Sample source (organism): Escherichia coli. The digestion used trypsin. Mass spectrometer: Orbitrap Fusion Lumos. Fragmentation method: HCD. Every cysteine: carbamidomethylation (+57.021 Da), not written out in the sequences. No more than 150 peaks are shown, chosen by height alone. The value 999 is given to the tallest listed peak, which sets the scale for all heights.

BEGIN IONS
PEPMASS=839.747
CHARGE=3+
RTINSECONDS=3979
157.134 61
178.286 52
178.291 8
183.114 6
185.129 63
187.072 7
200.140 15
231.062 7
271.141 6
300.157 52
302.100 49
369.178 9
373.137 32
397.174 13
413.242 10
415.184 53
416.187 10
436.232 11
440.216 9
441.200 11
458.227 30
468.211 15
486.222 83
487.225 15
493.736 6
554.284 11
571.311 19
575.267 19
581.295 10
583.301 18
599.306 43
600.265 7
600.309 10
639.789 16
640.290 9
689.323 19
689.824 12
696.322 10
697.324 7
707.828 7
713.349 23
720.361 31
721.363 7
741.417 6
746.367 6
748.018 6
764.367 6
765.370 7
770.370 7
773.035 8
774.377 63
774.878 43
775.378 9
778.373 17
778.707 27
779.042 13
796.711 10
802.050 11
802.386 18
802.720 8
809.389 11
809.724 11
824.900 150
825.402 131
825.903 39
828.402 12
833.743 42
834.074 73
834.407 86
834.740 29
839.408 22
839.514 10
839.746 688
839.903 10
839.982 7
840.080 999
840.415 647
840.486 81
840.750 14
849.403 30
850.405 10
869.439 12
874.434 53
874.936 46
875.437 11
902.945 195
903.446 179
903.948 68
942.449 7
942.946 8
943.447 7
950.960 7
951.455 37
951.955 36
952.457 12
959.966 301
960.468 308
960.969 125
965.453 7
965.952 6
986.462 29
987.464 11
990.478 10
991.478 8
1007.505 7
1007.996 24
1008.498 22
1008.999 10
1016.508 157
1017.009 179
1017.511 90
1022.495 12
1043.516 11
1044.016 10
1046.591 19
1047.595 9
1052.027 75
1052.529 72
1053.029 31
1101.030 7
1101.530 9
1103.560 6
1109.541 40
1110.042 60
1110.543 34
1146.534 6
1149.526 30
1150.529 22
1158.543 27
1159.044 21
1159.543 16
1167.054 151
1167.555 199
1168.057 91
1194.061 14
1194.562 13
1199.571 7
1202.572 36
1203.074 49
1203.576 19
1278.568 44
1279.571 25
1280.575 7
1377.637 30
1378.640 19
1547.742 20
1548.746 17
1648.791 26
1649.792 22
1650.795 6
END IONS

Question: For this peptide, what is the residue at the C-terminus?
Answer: F, phenylalanine.

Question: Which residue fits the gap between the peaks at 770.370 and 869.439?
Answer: Spacing 99.069 -> valine (V), residue mass 99.068.

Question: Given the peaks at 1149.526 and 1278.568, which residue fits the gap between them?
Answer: With a residue mass of 129.043, glutamate (E) matches the gap of 129.042.

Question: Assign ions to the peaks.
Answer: {"436.232": "y3 +NRF", "583.301": "y4 +F", "720.361": "y5 +H", "849.403": "y6 +E", "986.462": "y7 +H", "493.736": "y7^2+", "1149.526": "y8 +Y", "575.267": "y8^2+", "1278.568": "y9 +E", "639.789": "y9^2+", "1377.637": "y10 +V", "689.323": "y10^2+", "1547.742": "y12 +GL", "774.377": "y12^2+", "1648.791": "y13 +T", "824.900": "y13^2+", "874.434": "y14^2+ +V", "902.945": "y15^2+ +G", "959.966": "y16^2+ +N", "1016.508": "y17^2+ +L", "1052.027": "y18^2+ +A", "1109.541": "y19^2+ +D", "1167.054": "y20^2+ +D", "778.373": "y20^3+", "1202.572": "y21^2+ +A", "802.050": "y21^3+", "185.129": "b2 +LA", "300.157": "b3 +D", "415.184": "b4 +D", "486.222": "b5 +A", "599.306": "b6 +L", "713.349": "b7 +N", "770.370": "b8 +G", "869.439": "b9 +V", "765.370": "y12-18^2+", "950.960": "y16-18^2+", "951.455": "y16-17^2+", "1007.505": "y17-18^2+", "1007.996": "y17-17^2+", "1043.516": "y18-17^2+", "1101.030": "y19-17^2+", "1158.543": "y20-17^2+", "1194.061": "y21-17^2+", "397.174": "b4-18", "468.211": "b5-18", "581.295": "b6-18", "696.322": "b7-17", "157.134": "a2", "458.227": "a5", "571.311": "a6", "833.743": "p-18^3+", "834.074": "p-17^3+", "839.746": "p^3+", "187.072": "internal AD", "231.062": "internal DD", "271.141": "internal NGV", "302.100": "internal ADD", "373.137": "internal ADDA", "416.187": "b4 M+1", "487.225": "b5 M+1", "600.309": "b6 M+1", "640.290": "y9^2+ M+1", "689.824": "y10^2+ M+1", "697.324": "b7-17 M+1", "721.363": "y5 M+1", "774.878": "y12^2+ M+1", "775.378": "y12^2+ M+2", "778.707": "y20^3+ M+1", "779.042": "y20^3+ M+2", "802.386": "y21^3+ M+1", "802.720": "y21^3+ M+2", "825.402": "y13^2+ M+1", "825.903": "y13^2+ M+2", "834.407": "p-17^3+ M+1", "834.740": "p-17^3+ M+2", "840.080": "p^3+ M+1", "840.415": "p^3+ M+2", "840.750": "p^3+ M+3", "850.405": "y6 M+1", "874.936": "y14^2+ M+1", "875.437": "y14^2+ M+2", "903.446": "y15^2+ M+1", "903.948": "y15^2+ M+2", "951.955": "y16-17^2+ M+1", "952.457": "y16-17^2+ M+2", "960.468": "y16^2+ M+1", "960.969": "y16^2+ M+2", "987.464": "y7 M+1", "1008.498": "y17-17^2+ M+1", "1008.999": "y17-17^2+ M+2", "1017.009": "y17^2+ M+1", "1017.511": "y17^2+ M+2", "1044.016": "y18-17^2+ M+1", "1052.529": "y18^2+ M+1", "1053.029": "y18^2+ M+2", "1101.530": "y19-17^2+ M+1", "1110.042": "y19^2+ M+1", "1110.543": "y19^2+ M+2", "1150.529": "y8 M+1", "1159.044": "y20-17^2+ M+1", "1159.543": "y20-17^2+ M+2", "1167.555": "y20^2+ M+1", "1168.057": "y20^2+ M+2", "1194.562": "y21-17^2+ M+1", "1203.074": "y21^2+ M+1", "1203.576": "y21^2+ M+2", "1279.571": "y9 M+1", "1280.575": "y9 M+2", "1378.640": "y10 M+1", "1548.746": "y12 M+1", "1649.792": "y13 M+1", "1650.795": "y13 M+2"}

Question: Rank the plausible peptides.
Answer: LADDALNGVTGLVEYHEHFNRF
Estimated probability: 99%
Also possible: none found